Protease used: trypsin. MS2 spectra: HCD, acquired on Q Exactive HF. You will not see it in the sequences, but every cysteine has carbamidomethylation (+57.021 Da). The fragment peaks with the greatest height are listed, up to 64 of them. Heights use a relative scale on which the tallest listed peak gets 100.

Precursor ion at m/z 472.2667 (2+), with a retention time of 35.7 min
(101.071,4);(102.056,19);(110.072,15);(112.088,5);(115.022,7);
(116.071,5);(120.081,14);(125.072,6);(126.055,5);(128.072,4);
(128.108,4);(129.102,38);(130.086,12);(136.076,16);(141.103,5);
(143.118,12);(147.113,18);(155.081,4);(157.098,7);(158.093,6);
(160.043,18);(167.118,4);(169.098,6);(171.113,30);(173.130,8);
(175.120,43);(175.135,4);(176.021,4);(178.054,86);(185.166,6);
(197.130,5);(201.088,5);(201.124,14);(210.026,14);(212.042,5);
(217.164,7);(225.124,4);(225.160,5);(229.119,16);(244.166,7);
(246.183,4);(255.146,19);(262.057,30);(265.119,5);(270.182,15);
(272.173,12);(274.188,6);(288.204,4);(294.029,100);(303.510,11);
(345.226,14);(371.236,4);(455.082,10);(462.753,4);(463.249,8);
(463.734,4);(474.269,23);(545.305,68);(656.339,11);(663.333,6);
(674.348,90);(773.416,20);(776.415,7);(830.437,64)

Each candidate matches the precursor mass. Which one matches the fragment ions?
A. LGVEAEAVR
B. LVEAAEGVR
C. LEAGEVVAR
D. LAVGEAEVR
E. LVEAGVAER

The answer is A. Matched b and y ions by option: 10 for A, 3 for B, 3 for C, 4 for D and 3 for E.

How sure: near certain, 99%
Fragment assignments:
mz,ion
674.348,y6
545.305,y5
830.437,y8
175.120,y1
129.102,int GV-CO
171.113,b2
474.269,y4
773.416,y7
102.056,immonium E
229.119,int VE
270.182,b3
201.124,int VE-CO
345.226,y3
143.118,a2
656.339,y6-H2O
157.098,int GV
158.093,y1-NH3
274.188,y2
112.088,immonium R-NH3
201.088,int EA